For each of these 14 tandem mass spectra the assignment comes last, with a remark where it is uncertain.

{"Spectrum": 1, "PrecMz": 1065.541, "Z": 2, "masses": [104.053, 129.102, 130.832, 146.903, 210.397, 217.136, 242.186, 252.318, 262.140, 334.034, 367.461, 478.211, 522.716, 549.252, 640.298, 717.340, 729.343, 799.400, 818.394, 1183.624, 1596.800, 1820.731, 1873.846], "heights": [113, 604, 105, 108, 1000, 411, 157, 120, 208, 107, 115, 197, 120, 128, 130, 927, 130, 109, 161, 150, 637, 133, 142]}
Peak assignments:
- y(7), 717.34
- y(1)-18, 129.10
- y(2), 262.14
- y(4), 478.21
- y(8), 818.39
- b(2), 242.19
- b(10), 1183.62
- b(6), 729.34
- y(5), 549.25
Match: LKEENDLELVQTPAATDDK picked at isotope +1
Match confidence: 0.90
Cleavages seen: 8 of 18
Protein: Lichenan permease IIC component (licC, P46317)
Residues the ladder does not order: L1-K2, E3-D6, L7-V10, P13-A14, T16-D17, D18-K19

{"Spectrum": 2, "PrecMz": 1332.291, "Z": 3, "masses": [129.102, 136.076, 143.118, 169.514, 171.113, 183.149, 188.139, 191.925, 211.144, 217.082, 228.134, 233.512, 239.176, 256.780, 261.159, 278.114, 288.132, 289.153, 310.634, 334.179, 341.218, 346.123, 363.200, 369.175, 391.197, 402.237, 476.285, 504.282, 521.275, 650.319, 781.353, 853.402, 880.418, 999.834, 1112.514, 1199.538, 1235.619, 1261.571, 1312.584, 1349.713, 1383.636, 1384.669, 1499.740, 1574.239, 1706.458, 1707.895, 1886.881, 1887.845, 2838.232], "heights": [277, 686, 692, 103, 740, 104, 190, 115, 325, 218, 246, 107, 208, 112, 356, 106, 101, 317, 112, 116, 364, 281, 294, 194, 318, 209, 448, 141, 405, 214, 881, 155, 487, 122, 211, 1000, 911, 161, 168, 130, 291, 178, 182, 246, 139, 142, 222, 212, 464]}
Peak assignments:
- y(11), 1199.54
- y(7), 781.35
- b(2), 171.11
- a(2), 143.12
- Imm-Y, 136.08
- y(8), 880.42
- a(5), 476.29
- y(5), 521.28
- b(4), 341.22
- internal-PL, 211.14
- internal-SEE, 346.12
- y(1)-18, 129.10
- y(18), 1886.88
- internal-SE, 217.08
- y(6), 650.32
- y(10), 1112.51
- b(5), 504.28
- internal-LGY, 334.18
- internal-PL-28, 183.15
Match: GILGYSEEPLVSGDYN[Deamidated]GNKNSSTIDALSTMVMEGSMVK
Match confidence: 0.65
Alternatives: GILGYSEEPLVSGDYNGN[Deamidated]KNSSTIDALSTMVMEGSMVK 0.15; GILGYSEEPLVSGDYNGNKN[Deamidated]SSTIDALSTMVMEGSMVK 0.10
Protein: Glyceraldehyde-3-phosphate dehydrogenase 1 (gapA, P09124)

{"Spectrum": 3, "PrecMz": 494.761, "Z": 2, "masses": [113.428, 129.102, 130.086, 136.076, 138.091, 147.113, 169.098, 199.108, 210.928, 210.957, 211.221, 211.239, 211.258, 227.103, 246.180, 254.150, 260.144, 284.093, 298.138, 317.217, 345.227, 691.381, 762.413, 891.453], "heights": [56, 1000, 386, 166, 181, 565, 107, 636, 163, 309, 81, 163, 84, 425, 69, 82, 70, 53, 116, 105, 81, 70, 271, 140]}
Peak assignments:
- y(1)-18, 129.10
- a(2), 199.11
- y(1), 147.11
- b(2), 227.10
- y(1)-17, 130.09
- y(7), 762.41
- y(8), 891.45
- b(3), 298.14
- y(3), 317.22
- y(6), 691.38
- y(2), 246.18
Match: PEAC[+71.0371]LSAVK
Match confidence: 0.90
Protein: 2-oxoglutarate dehydrogenase E1 component (odhA, P23129)

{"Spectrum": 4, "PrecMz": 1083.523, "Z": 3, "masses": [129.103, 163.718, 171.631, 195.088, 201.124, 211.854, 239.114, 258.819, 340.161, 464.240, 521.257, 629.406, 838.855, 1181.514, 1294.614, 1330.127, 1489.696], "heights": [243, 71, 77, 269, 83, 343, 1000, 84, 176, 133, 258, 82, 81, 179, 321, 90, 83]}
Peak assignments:
- b(2), 239.11
- y(12), 1294.61
- y(5), 521.26
- y(1)-18, 129.10
- y(11), 1181.51
- b(3), 340.16
- y(4), 464.24
- internal-IS, 201.12
Match: THTMEN[Deamidated]GGIELETGKELIISMDEVVGTTDK
Match confidence: 0.60

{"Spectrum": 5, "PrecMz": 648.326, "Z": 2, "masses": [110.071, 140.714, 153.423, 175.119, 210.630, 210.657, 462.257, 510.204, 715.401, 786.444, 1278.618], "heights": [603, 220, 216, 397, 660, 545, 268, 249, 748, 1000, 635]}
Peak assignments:
- y(7), 786.44
- y(6), 715.40
- Imm-H, 110.07
- y(1), 175.12
- y(8)^2, 462.26
- b(5), 510.20
Match: NGNSHAIE[Methyl]NVAR
Match confidence: 0.35

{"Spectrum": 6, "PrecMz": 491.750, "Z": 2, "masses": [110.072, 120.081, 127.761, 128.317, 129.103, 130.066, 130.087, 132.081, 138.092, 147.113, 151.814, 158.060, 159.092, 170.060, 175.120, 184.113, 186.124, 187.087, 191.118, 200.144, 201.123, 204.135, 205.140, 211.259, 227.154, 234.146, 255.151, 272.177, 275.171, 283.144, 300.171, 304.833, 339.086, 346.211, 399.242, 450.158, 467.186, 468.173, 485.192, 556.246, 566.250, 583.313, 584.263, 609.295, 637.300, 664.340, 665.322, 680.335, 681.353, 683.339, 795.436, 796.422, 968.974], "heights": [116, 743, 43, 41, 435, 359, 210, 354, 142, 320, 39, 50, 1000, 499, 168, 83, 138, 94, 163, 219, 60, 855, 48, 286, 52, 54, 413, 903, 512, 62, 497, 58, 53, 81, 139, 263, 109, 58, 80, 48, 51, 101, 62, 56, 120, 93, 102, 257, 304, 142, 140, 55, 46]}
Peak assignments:
- Imm-W, 159.09
- a(2), 272.18
- y(2), 204.14
- y(3), 275.17
- b(2), 300.17
- y(1)-18, 129.10
- y(1), 147.11
- y(1)-17, 130.09
- y(7), 683.34
- b(3), 399.24
- y(2)-18, 186.12
- b(5), 637.30
- y(5)-18, 467.19
- y(7)-18, 665.32
- y(4), 346.21
- y(5), 485.19
- y(6), 584.26
- y(5)-17, 468.17
- a(5), 609.30
- y(8), 796.42
- internal-D[Cation:Al]AAG, 339.09
- y(6)-18, 566.25
- y(2)+i, 205.14
Match: WLVVDAAGK plus an aluminium ion in place of three protons (+23.958 Da), site not determined
Match confidence: 0.90
Protein: Large ribosomal subunit protein uL13 (rplM, P70974)

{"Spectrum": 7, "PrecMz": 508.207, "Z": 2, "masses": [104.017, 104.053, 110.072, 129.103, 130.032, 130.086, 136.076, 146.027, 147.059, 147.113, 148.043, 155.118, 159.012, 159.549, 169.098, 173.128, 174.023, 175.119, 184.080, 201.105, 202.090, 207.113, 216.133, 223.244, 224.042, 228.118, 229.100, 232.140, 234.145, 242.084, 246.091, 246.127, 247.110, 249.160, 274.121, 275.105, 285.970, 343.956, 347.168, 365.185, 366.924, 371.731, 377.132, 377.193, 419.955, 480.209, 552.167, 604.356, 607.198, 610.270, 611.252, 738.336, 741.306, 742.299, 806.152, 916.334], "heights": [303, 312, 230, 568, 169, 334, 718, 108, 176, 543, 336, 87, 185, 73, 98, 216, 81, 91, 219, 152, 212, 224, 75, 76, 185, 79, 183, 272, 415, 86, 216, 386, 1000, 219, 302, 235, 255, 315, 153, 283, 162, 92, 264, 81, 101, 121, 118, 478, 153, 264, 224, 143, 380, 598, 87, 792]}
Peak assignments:
- y(7), 916.33
- y(6), 742.30
- y(1)-18, 129.10
- y(1), 147.11
- y(2), 234.15
- a(2), 246.13
- y(1)-17, 130.09
- Imm-M, 104.05
- b(2), 274.12
- y(3), 365.19
- y(5), 611.25
- y(4), 480.21
- y(2)-18, 216.13
Match: VC[+71.0371]MMN[+0.9840]MSK
Match confidence: 0.90
Protein: Aspartate ammonia-lyase (ansB, P26899)

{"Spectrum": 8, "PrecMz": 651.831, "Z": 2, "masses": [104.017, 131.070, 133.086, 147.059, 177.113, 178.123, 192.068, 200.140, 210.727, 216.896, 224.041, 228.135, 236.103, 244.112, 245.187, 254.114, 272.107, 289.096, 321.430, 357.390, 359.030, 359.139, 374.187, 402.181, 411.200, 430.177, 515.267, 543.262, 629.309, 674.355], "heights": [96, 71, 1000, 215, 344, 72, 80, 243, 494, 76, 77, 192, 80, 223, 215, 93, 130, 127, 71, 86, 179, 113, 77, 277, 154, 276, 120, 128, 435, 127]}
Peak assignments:
- b(5), 629.31
- b(3), 402.18
- internal-PC[+71.0371]SA, 430.18
- a(2), 200.14
- y(2), 245.19
- b(2), 228.14
- internal-PC[+71.0371]SAL, 543.26
- y(6), 674.36
- internal-LC[+71.0371]NI, 515.27
- internal-PC[+71.0371]S, 359.14
- a(3), 374.19
Match: NLC[+71.0371]NIPC[+71.0371]SALL
Match confidence: 0.70

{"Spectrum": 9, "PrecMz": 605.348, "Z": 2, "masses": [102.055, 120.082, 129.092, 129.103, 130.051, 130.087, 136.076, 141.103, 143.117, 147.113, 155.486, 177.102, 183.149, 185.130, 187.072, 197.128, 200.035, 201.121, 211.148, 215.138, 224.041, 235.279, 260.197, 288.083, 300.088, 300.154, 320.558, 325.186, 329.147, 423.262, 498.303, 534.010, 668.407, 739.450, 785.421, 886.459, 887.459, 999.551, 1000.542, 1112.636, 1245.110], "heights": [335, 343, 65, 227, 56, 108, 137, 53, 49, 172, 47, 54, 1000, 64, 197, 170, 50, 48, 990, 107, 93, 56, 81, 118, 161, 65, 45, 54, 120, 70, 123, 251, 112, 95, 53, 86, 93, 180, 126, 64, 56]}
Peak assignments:
- a(2), 183.15
- y(1)-18, 129.10
- y(8), 999.55
- y(1), 147.11
- internal-LT-18, 197.13
- Imm-Y, 136.08
- y(1)-17, 130.09
- internal-LT, 215.14
- y(2), 260.20
- y(3), 423.26
- y(9), 1112.64
- y(6), 785.42
Match: PLLTYQAYLK
Match confidence: 0.98
Cleavages seen: 6 of 9
Protein: 2-oxoisovalerate dehydrogenase subunit alpha (bfmBAA, P37940)
Termini: one end was not made by the enzyme
Residues the ladder does not order: L3-T4, Y5-A7

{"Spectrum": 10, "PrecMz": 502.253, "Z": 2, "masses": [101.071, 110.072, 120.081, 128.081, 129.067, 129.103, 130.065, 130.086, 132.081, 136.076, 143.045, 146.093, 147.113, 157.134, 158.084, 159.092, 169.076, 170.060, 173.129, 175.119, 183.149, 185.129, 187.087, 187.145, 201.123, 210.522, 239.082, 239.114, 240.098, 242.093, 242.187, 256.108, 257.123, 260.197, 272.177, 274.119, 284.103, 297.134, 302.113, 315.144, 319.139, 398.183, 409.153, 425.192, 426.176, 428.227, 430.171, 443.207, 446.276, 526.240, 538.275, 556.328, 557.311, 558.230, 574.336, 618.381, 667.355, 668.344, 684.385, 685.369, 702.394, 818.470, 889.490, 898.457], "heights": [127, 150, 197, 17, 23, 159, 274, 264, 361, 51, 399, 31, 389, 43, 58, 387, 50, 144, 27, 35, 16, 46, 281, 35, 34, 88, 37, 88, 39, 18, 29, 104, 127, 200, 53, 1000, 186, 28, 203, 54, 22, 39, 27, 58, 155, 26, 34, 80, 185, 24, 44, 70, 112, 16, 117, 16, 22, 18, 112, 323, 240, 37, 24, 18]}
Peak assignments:
- a(2), 274.12
- y(1), 147.11
- Imm-W, 159.09
- y(5)-17, 685.37
- y(1)-17, 130.09
- y(5), 702.39
- b(2), 302.11
- y(2), 260.20
- b(2)-18, 284.10
- y(3), 446.28
- y(1)-18, 129.10
- internal-QQ, 257.12
- Imm-Q, 101.07
- y(4), 574.34
- y(4)-17, 557.31
- internal-WQQ, 443.21
- y(4)-18, 556.33
- internal-WQ, 315.14
- b(3), 430.17
- y(2)-18, 242.19
- internal-QWL, 428.23
- b(4), 558.23
Match: DWQQWLK
Match confidence: 0.99
Cleavages seen: 5 of 6
Protein: DNA-binding transcriptional repressor ScoC (hpr, P11065)
Residues the ladder does not order: D1-W2

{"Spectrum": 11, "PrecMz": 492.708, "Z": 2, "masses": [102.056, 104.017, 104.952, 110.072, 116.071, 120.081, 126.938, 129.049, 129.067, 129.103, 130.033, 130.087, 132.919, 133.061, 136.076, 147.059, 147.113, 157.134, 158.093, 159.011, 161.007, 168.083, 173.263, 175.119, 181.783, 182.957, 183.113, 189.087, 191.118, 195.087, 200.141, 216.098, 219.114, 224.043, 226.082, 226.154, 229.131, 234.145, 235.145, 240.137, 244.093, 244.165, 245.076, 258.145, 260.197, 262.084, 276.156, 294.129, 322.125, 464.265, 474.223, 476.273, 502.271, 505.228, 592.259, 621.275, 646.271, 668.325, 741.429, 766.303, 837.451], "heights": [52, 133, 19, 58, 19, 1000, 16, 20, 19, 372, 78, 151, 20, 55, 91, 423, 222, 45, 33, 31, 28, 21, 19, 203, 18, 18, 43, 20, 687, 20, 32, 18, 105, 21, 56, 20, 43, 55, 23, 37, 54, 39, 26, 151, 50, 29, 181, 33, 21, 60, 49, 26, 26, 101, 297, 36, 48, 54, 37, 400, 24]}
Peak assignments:
- Imm-F, 120.08
- a(2), 191.12
- y(7), 766.30
- y(1)-18, 129.10
- y(6), 592.26
- y(1), 147.11
- y(2), 276.16
- y(1)-17, 130.09
- y(2)-18, 258.15
- b(2), 219.11
- y(5), 505.23
- internal-FC[+71.0371]-28, 294.13
- internal-C[+71.0371]S, 262.08
- internal-DQ[+0.9840], 245.08
- internal-FC[+71.0371], 322.13
Match: AFC[+71.0371]SGGDQ[+0.9840]K
Match confidence: 0.75

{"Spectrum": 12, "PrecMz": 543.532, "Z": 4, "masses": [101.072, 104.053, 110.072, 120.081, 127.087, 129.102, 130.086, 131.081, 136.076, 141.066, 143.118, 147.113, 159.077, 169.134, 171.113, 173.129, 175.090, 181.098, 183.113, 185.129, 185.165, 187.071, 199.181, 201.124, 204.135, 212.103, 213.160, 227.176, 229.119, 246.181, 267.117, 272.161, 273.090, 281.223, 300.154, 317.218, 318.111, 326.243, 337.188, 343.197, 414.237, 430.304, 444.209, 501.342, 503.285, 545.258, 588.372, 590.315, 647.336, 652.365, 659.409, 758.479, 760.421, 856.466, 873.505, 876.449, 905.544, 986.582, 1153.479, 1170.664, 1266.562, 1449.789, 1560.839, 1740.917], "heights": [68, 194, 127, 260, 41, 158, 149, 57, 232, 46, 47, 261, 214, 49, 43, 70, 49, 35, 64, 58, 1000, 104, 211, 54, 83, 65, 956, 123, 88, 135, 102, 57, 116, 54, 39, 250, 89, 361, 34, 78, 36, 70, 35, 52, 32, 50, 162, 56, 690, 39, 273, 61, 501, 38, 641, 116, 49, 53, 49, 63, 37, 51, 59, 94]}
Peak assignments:
- y(7), 659.41
- y(1), 147.11
- Imm-F, 120.08
- y(3), 317.22
- Imm-Y, 136.08
- Imm-M, 104.05
- y(6), 588.37
- y(1)-18, 129.10
- y(1)-17, 130.09
- y(2), 246.18
- Imm-H, 110.07
- y(16), 1740.92
- internal-N[Deamidated]AM, 318.11
- b(2), 229.12
- internal-ASAL, 343.20
- y(4), 430.30
- Imm-Q, 101.07
- y(11), 1170.66
- y(8), 758.48
- y(15)-17, 1560.84
- a(3), 272.16
- a(2), 201.12
- y(5), 501.34
- y(14), 1449.79
- y(9), 905.54
- b(3), 300.15
- b(11), 1266.56
Match: LN[Deamidated]AMYQAAHHQFVASALAVK
Match confidence: 0.98
Cleavages seen: 14 of 19
Protein: Aryl-phospho-beta-D-glucosidase BglH (bglH, P40740)
Residues the ladder does not order: L1-N2, Y5-Q6, A7-H9, H10-Q11

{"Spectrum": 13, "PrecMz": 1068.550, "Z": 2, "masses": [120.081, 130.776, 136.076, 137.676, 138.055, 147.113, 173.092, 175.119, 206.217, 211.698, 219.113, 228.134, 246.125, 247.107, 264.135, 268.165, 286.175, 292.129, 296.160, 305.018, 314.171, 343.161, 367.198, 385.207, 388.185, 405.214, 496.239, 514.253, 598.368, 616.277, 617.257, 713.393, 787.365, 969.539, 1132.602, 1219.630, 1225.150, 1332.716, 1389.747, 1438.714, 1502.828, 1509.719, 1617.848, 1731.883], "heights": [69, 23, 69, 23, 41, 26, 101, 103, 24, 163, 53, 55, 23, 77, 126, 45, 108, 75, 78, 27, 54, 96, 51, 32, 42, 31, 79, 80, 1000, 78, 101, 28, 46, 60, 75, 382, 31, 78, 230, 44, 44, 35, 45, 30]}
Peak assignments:
- y(5), 598.37
- y(10), 1219.63
- y(12), 1389.75
- a(2), 264.14
- y(1), 175.12
- b(5)-17, 617.26
- internal-LND, 343.16
- y(11), 1332.72
- b(5)-18, 616.28
- y(9), 1132.60
- b(2), 292.13
- Imm-Y, 136.08
- y(8), 969.54
- internal-LN, 228.13
- b(7)-17, 787.37
- y(14), 1617.85
- y(13), 1502.83
- b(3)-17, 388.19
- b(3), 405.21
- y(15), 1731.88
- y(6), 713.39
Match: QYLNDLGISYE[Methyl]IDPNLVR
Match confidence: 0.85
Cleavages seen: 12 of 17
Protein: Histidine--tRNA ligase (hisS, O32039)
Residues the ladder does not order: Q1-Y2, E11-I12, P14-V17

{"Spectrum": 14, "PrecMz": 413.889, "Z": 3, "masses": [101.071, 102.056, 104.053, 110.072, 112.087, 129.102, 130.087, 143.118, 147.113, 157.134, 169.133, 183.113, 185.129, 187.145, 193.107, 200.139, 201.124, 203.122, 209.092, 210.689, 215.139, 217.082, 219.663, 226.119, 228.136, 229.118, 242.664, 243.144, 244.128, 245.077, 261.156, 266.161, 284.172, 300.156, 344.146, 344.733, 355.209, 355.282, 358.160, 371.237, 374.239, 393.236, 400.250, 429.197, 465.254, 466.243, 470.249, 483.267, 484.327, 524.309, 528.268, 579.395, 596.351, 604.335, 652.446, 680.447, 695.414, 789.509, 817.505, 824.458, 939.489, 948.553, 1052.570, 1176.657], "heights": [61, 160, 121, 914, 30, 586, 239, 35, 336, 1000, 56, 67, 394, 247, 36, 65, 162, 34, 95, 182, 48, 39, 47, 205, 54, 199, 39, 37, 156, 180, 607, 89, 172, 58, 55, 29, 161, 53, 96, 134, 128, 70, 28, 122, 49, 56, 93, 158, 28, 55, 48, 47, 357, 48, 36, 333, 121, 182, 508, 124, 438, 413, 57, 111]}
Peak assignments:
- a(2), 157.13
- Imm-H, 110.07
- y(1)-18, 129.10
- y(8), 939.49
- b(2), 185.13
- y(5), 596.35
- y(1), 147.11
- y(1)-17, 130.09
- internal-EV, 229.12
- internal-DE, 245.08
- y(2), 284.17
- internal-EV-28, 201.12
- y(3), 355.21
- Imm-E, 102.06
- y(4), 483.27
- y(7), 824.46
- y(6), 695.41
- y(8)^2, 470.25
- y(2)-18, 266.16
- Imm-Q, 101.07
- y(4)-17, 466.24
- internal-DEV, 344.15
- y(4)-18, 465.25
- internal-DE-28, 217.08
Match: IANDEVIQAHK picked at isotope +2
Match confidence: 0.80
Alternatives: IAN[Deamidated]DEVIQAHK picked at isotope +1 0.10
Deamidation and a 13C precursor both add about 1 Da.
Protein: Branched-chain-amino-acid aminotransferase (J5227_19360, A0A8I2BAS9)

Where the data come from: Species: Bacillus subtilis subsp. subtilis str. 168. Cleavage enzyme: trypsin. Source instrument: Q Exactive.